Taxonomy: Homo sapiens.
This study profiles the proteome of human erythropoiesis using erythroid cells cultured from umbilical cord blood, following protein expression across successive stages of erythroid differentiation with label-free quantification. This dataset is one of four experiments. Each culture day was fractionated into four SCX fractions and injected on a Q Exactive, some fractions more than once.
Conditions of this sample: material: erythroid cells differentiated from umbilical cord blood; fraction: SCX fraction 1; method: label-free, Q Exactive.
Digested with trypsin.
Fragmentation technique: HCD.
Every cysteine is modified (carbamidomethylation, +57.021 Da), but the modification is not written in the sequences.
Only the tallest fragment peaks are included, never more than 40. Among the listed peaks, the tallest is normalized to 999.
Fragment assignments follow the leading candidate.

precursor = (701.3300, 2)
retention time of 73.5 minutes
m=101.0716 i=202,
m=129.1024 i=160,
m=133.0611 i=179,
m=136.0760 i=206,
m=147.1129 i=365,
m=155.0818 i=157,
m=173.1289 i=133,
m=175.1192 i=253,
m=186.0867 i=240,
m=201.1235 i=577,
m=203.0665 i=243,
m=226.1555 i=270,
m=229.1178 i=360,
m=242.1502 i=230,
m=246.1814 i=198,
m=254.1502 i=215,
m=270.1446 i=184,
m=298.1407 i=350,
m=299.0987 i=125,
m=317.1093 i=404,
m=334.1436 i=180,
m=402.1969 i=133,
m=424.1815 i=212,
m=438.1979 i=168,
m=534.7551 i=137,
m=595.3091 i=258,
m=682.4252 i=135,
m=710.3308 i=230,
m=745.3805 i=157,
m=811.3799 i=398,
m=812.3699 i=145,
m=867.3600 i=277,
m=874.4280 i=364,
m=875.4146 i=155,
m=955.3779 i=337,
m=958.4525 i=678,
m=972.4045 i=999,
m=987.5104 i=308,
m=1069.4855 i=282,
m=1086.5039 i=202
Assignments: 147.1129 (y1 +K), 246.1814 (y2 +V), 595.3091 (y5 +GYE), 710.3308 (y6 +D), 811.3799 (y7 +T), 958.4525 (y8 +F), 1086.5039 (y9 +Q), 203.0665 (b2 +N[Deamidated]S), 129.1024 (y1-H2O), 1069.4855 (y9-NH3), 534.7551 (y9-H2O^2+), 298.1407 (b3-H2O), 101.0716 (Q immonium), 136.0760 (Y immonium)
Putative IDs:
  N[Deamidated]SIQFTDGYEVK | near certain
Modified residues: deamidation on N1
Monoisotopic mass: 1400.6460 Da
Order taken from the database: N1-S2, G8-E10